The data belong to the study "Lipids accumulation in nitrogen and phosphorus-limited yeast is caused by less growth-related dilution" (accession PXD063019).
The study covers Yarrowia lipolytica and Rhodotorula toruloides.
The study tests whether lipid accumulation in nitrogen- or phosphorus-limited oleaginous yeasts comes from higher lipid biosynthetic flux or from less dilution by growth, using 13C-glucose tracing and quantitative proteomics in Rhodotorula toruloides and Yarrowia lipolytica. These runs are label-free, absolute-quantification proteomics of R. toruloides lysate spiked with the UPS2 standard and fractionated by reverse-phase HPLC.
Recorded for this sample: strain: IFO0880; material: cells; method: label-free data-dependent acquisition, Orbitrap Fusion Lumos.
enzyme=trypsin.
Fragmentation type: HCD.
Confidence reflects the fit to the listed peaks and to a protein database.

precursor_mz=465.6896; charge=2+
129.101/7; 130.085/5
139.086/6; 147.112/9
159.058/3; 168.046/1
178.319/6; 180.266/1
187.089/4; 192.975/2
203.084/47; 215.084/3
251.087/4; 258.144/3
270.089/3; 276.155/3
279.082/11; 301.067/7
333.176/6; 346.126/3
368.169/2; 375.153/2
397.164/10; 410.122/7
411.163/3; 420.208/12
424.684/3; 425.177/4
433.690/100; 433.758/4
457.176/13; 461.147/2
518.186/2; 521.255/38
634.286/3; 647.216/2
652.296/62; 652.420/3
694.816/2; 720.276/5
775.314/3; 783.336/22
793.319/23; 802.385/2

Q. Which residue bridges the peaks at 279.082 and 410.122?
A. The match is methionine (M): gap 131.040, residue mass 131.040.

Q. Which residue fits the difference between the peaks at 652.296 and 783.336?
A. The gap equals 131.040 and corresponds to methionine (M), which has a residue mass of 131.040.

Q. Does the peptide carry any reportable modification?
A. Yes. Modification entry: oxidation on M1.

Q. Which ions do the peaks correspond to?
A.
147.112,y1
276.155,y2
333.176,y3
420.208,y4
521.255,y5
652.296,y6
783.336,y7
279.082,b2
410.122,b3
129.101,y1-H2O
130.085,y1-NH3
258.144,y2-H2O
634.286,y6-H2O
215.084,b2-CH4SO
346.126,b3-CH4SO
251.087,a2
433.690,prec-CH4SO++
457.176,prec-NH3++
375.153,internal TSGE

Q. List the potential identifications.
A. M[+15.9949]MMTSGEK
Est. probability: 0.98
Other contenders: none close